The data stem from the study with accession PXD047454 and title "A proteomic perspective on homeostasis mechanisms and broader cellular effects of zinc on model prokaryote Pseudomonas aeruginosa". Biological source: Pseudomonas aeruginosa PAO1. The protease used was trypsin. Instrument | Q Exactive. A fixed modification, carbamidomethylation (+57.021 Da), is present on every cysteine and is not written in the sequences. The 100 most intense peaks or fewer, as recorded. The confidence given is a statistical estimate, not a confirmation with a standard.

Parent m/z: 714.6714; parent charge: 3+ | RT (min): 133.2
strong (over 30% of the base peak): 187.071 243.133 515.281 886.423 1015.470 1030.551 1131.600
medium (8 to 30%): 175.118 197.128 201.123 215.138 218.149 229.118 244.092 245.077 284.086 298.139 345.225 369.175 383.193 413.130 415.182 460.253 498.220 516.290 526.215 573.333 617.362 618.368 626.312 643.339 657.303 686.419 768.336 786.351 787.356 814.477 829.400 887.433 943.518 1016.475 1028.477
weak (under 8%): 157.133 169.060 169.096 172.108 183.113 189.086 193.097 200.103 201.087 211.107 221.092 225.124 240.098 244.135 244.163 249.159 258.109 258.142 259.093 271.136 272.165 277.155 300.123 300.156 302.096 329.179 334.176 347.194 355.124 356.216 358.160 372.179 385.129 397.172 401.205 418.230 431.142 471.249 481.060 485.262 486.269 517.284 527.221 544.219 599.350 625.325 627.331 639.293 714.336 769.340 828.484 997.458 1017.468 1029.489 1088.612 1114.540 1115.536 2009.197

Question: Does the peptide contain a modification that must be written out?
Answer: No modifications to list.

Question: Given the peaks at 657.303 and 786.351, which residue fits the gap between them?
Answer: The step is 129.048; glutamate (E) has residue mass 129.043 and matches it.

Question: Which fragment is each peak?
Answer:
218.149	y2
347.194	y3
418.230	y4
515.281	y5
258.142	y5++
643.339	y6
829.400	y8
886.423	y9
1015.470	y10
1114.540	y11
187.071	b2
302.096	b3
431.142	b4
544.219	b5
657.303	b6
786.351	b7
1028.477	b9
201.123	y2-NH3
329.179	y3-H2O
401.205	y4-NH3
625.325	y6-H2O
626.312	y6-NH3
997.458	y10-H2O
169.060	b2-H2O
284.086	b3-H2O
413.130	b4-H2O
526.215	b5-H2O
639.293	b6-H2O
768.336	b7-H2O
169.096	internal PA
201.087	internal AE
211.107	internal EV-H2O
215.138	internal EI-CO
225.124	internal EI-H2O
229.118	internal EV
240.098	internal EQ-H2O
243.133	internal EI
244.092	internal EGG
245.077	internal DE
258.109	internal EQ
298.139	internal PAE
356.216	internal EIL
358.160	internal DEI
369.175	internal PAEA
372.179	internal ELE
415.182	internal GDEI
485.262	internal EILE
244.135	internal EI isotope
527.221	b5-H2O isotope
769.340	b7-H2O isotope
787.356	b7 isotope
887.433	y9 isotope
1016.475	y10 isotope
1029.489	b9 isotope
1115.536	y11 isotope

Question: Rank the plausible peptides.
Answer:
1. EGDEILELEVEGGEQPAEAK [secure]